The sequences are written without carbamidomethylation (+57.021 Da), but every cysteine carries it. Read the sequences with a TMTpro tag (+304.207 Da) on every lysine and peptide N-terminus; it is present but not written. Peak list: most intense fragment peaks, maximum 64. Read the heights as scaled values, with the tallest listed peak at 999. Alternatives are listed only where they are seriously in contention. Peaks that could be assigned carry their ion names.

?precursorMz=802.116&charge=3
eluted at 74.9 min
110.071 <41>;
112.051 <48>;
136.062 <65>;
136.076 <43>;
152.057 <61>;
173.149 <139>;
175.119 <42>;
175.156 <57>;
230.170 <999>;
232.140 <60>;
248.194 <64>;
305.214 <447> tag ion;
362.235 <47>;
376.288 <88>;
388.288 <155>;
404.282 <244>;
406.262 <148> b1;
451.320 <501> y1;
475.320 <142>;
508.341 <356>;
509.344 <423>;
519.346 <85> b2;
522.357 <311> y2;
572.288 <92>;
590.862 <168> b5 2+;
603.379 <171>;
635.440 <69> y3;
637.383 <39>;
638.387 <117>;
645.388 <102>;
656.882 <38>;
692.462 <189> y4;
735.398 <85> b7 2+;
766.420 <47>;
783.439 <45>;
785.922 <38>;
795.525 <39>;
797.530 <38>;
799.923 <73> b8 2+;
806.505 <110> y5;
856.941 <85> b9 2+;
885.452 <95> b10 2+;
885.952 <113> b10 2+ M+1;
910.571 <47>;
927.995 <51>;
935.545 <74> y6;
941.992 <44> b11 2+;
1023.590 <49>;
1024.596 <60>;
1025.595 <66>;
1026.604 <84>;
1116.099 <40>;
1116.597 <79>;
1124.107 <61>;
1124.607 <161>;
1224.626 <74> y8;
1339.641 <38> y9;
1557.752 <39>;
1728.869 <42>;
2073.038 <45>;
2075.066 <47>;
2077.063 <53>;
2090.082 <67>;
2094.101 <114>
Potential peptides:
#1 TLKNDCEENGLAK (confidence 99%)
Mods: only the fixed ones
Calculated mass: 2403.3249 Da
Intensity explained: 35%
Protein match: 17S U2 SnRNP complex component HTATSF1 (HTATSF1, O43719)
Protein positions: 507-519
Taxon: Homo sapiens

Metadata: Sample organism: Homo sapiens. Digestion protease: trypsin. Acquired on Orbitrap Exploris 480 with HCD.